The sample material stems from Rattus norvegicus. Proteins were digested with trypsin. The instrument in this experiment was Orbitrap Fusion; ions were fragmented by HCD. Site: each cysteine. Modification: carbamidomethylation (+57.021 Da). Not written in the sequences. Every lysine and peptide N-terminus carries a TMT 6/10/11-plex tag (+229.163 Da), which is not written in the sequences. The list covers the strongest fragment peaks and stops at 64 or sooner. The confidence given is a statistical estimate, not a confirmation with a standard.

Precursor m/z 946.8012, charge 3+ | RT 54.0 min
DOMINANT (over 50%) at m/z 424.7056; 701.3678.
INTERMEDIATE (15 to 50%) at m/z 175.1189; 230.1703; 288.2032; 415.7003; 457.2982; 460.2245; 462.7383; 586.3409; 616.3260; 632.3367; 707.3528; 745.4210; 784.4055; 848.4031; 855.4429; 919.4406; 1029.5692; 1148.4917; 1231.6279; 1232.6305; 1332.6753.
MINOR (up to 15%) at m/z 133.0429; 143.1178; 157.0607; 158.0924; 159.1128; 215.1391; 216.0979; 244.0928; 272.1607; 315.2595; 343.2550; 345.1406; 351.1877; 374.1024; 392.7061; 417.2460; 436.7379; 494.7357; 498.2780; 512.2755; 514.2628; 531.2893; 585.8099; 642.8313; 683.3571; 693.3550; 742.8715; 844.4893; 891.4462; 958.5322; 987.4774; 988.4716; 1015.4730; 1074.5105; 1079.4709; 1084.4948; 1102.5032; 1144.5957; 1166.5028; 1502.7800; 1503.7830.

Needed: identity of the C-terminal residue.
It is arginine (R).

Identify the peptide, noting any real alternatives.
- LNEDM[Oxidation]ACSVAGITSDANVLTNELR, probability 99%

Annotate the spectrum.
133.0429,C(cam) immonium
158.0924,y1-NH3+
175.1189,y1+
215.1391,internal-IT
216.0979,internal-TN
230.1703,cleaved tag
244.0928,internal-NE
272.1607,internal-GIT
288.2032,y2+
315.2595,a1+
343.2550,b1+
345.1406,internal-TNE
417.2460,y3+
457.2982,b2+
514.2628,y4-NH3+
531.2893,y4+
586.3409,b3+
632.3367,y5+
683.3571,b4-H2O+
701.3678,b4+
745.4210,y6+
784.4055,b5-CH4SO+
844.4893,y7+
848.4031,b5+
855.4429,b6-CH4SO+
891.4462,a6+
919.4406,b6+
958.5322,y8+
987.4774,y19-NH3++
1015.4730,b7-CH4SO+
1029.5692,y9+
1079.4709,b7+
1102.5032,b8-CH4SO+
1144.5957,y10+
1148.4917,b8-H2O+
1166.5028,b8+
1231.6279,y11+
1232.6305,y11+ iso1
1332.6753,y12+
1502.7800,y14+
1503.7830,y14+ iso1

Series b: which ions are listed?
b1, b2, b3, b4, b5, b6, b7 and b8.